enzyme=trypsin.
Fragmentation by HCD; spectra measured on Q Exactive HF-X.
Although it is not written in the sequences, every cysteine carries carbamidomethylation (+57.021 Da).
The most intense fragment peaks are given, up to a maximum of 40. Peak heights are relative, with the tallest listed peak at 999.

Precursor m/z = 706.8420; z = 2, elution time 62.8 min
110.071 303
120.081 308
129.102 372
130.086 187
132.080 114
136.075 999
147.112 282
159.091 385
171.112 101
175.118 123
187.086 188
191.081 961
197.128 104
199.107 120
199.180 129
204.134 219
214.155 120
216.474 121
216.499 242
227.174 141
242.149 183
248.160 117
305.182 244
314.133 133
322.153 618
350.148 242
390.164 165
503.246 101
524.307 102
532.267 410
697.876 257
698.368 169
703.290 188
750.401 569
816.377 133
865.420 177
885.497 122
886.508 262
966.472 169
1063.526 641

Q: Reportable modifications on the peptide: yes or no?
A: No, nothing to report.

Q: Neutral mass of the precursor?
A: 1411.669 Da, found by subtracting 1.00728 from the m/z and multiplying the difference by 2.

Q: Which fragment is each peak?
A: y1 147.11 | y2 248.16 | y4 524.31 | y6 750.40 | y7 865.42 | y8 966.47 | y9 1063.53 | y9 2+ 532.27 | b2 350.15 | y1-H2O 129.10 | y1-NH3 130.09 | a2 322.15 | int(PT-CO) 171.11 | int(PT) 199.11 | int(PTD) 314.13 | int(PEY) 390.16 | int(PEYI) 503.25 | int(PTDPEY) 703.29 | Imm-Y 136.08 | Imm-W 159.09

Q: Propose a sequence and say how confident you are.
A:
* YWPTDPEYITK, almost certain